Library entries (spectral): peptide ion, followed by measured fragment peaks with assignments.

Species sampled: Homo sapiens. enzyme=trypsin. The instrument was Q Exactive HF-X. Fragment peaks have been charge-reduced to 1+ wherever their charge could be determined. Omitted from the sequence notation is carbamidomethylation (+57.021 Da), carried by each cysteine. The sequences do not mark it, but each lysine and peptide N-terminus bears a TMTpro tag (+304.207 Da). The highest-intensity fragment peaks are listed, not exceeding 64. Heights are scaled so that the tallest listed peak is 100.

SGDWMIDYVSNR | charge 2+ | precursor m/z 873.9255
BEGIN PEAKS
112.087|4% <imm(R-NH3)>
136.076|11% <imm(Y)>
158.093|5% <y1-NH3>
159.092|4% <imm(W)>
175.119|20% <y1>
202.082|3% <int(SN)>
212.103|3%
230.171|8%
232.177|2%
233.180|2%
235.144|2% <int(YV-CO)>
255.109|2%
263.139|2% <int(YV)>
272.136|6% <y2-NH3>
279.098|2% <int(DY)>
289.162|4% <y2>
305.214|5% <tag ion>
342.141|5%
359.167|8% <y3-NH3>
360.158|3% <int(MID)>
364.252|3% <a1>
376.194|6% <y3>
392.182|2% <int(IDY)>
392.247|6% <b1>
441.212|2%
449.269|2% <b2>
451.321|2%
475.263|4% <y4>
505.278|4%
546.239|2% <int(DWMI)>
564.296|21% <b3>
620.316|2% <y5-H2O>
621.298|5% <y5-NH3>
638.326|100% <y5>
722.381|2% <a4>
736.326|4% <y6-NH3>
750.376|15% <b4>
753.353|8% <y6>
853.420|2% <a5>
866.438|5% <y7>
881.416|15% <b5>
994.501|4% <b6>
997.479|4% <y8>
1109.527|20% <b7>
1152.712|2%
1166.534|4% <y9-NH3>
1170.719|2%
1183.558|54% <y9>
1213.760|6%
1241.754|2%
1272.593|3% <b8>
1355.605|6% <y11>
1442.633|4%
1499.661|2%
1514.671|2%
1517.683|4%
1556.687|2%
1568.688|13%
1573.705|23%
1585.708|52%
1590.724|79%
1618.718|2%
1728.828|4%
1746.845|34% <prec>
END PEAKS
Match confidence: firm

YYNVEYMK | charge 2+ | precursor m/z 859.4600
BEGIN PEAKS
110.072|6%
136.076|11% <imm(Y)>
173.150|5%
175.119|8%
175.156|5%
179.170|6%
230.171|61%
232.177|13%
233.180|21%
245.096|5%
248.194|5%
278.114|8% <int(YN)>
300.445|5%
305.214|56% <tag ion>
323.225|13%
388.288|22%
392.246|11%
418.299|10%
433.273|5%
440.284|37% <a1>
451.321|100% <y1>
468.279|67% <b1>
489.336|10%
508.306|5%
508.343|42%
536.301|20%
564.405|17%
582.362|35% <y2>
588.405|7%
603.348|13% <a2>
614.386|5%
631.341|24% <b2>
655.375|30%
659.336|5%
665.359|8%
683.370|41%
717.390|9% <a3>
745.383|62% <b3>
745.426|32% <y3>
788.485|6%
790.500|45%
816.459|20% <a4>
844.454|36% <b4>
863.459|15%
874.468|31% <y4>
945.501|8% <a5>
970.593|13%
971.593|23%
973.492|56% <b5>
1034.592|6%
1087.579|13% <y6>
1089.557|5%
1108.565|8% <a6>
1136.560|29% <b6>
1250.646|13% <y7>
1267.599|10% <b7>
1359.766|6%
1423.803|9%
1492.816|22%
1497.834|30%
1556.776|33%
1561.792|52%
1653.957|42%
1717.923|36% <prec>
END PEAKS
Match confidence: firm

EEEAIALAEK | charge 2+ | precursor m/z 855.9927
BEGIN PEAKS
110.072|9%
120.081|4%
165.066|5%
173.150|6%
175.119|14%
179.170|6%
230.171|45%
232.177|9%
233.180|16%
248.195|4%
268.167|5%
300.447|6%
305.214|37% <tag ion>
323.225|9%
388.289|16%
390.306|5%
406.262|6% <a1>
418.300|14%
419.258|11%
434.258|30% <b1>
451.321|100% <y1>
489.336|8%
496.277|8%
535.310|5% <a2>
548.302|8%
563.301|18% <b2>
564.404|7%
580.364|26% <y2>
588.374|22%
588.409|10%
651.402|45% <y3>
659.446|6%
664.350|8% <a3>
677.344|13%
692.345|44% <b3>
735.387|10% <a4>
763.381|87% <b4>
764.486|25% <y4>
790.435|4%
835.523|40% <y5>
846.993|4% <prec-H2O++>
848.470|9% <a5>
876.465|66% <b5>
921.505|6%
947.503|73% <b6>
948.607|11% <y6>
1019.644|7% <y7>
1034.599|5%
1060.588|36% <b7>
1119.536|11%
1131.625|15% <b8>
1147.529|21%
1163.644|4%
1260.632|8%
1260.699|6% <y9-NH3>
1277.742|5%
1292.692|5%
1406.747|5%
1481.820|5%
1537.839|5%
1549.837|63%
1553.826|14%
1554.857|15%
1555.846|36%
END PEAKS
Match confidence: firm

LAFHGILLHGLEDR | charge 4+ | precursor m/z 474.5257
BEGIN PEAKS
110.072|100% <imm(H)>
111.069|2%
112.087|2% <imm(R-NH3)>
116.071|2%
120.081|19% <imm(F)>
143.118|7% <int(GI-CO)>
158.093|3% <y1-NH3>
166.061|2%
167.093|2% <int(HG-CO)>
171.113|6% <int(GI)>
175.119|19% <y1>
195.088|9% <int(HG)>
199.181|1%
251.151|2% <int(LH)>
273.120|3% <y2-NH3>
280.177|1%
284.197|4% <int(GIL)>
285.135|2% <int(FH)>
290.146|10% <y2>
290.161|3%
305.214|3% <tag ion>
308.172|5% <int(HGI)>
384.152|2%
390.304|5% <a1>
402.162|1% <y3-NH3>
418.299|17% <b1>
419.188|4% <y3>
421.256|5% <int(HGIL)>
461.341|2% <a2>
489.337|24% <b2>
506.345|2%
532.273|5% <y4>
534.340|4%
552.242|2%
572.266|1% <y5-NH3>
589.295|37% <y5>
608.411|6% <a3>
636.405|21% <b3>
708.343|1% <y6-H2O>
726.353|29% <y6>
745.469|2% <a4>
773.464|16% <b4>
802.490|1% <a5>
830.486|54% <b5>
839.438|7% <y7>
915.574|13% <a6>
943.570|17% <b6>
952.522|2% <y8>
953.524|4%
1028.660|1% <a7>
1056.654|9% <b7>
1065.607|2% <y9>
1122.629|6% <y10>
1169.736|2% <b8>
1259.687|3% <y11>
END PEAKS
Match confidence: firm

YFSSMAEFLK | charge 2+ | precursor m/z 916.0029
BEGIN PEAKS
110.072|31%
120.081|29% <imm(F)>
136.076|12% <imm(Y)>
144.102|11%
155.082|5%
173.150|9%
175.119|20%
179.170|6%
183.149|8%
197.129|8%
199.108|5%
211.144|9%
213.087|5%
227.103|7%
230.170|65%
232.177|16%
233.180|19%
248.194|6%
300.156|7%
300.439|11%
305.214|69% <tag ion>
323.225|25%
348.257|6%
376.289|9%
388.288|26%
390.304|6%
404.284|9%
406.262|5%
418.299|22%
440.283|27% <a1>
450.317|5%
451.320|100% <y1>
468.278|68% <b1>
489.337|5%
508.344|7%
531.383|6%
548.375|6%
564.405|33% <y2>
587.352|7% <a2>
590.384|7%
615.347|32% <b2>
702.379|22% <b3>
711.473|23% <y3>
718.442|7%
761.417|7% <a4>
771.398|17% <b4-H2O>
789.410|31% <b4>
840.516|12% <y4>
892.457|9% <a5>
911.553|18% <y5>
920.452|20% <b5>
945.571|8%
963.493|7% <a6>
991.490|28% <b6>
1092.538|6% <a7>
1120.531|52% <b7>
1216.658|10% <y8>
1239.599|6% <a8>
1267.600|25% <b8>
1363.725|7% <y9>
1380.680|5% <b9>
1669.865|24%
1674.879|38%
1830.996|20% <prec>
END PEAKS
Match confidence: firm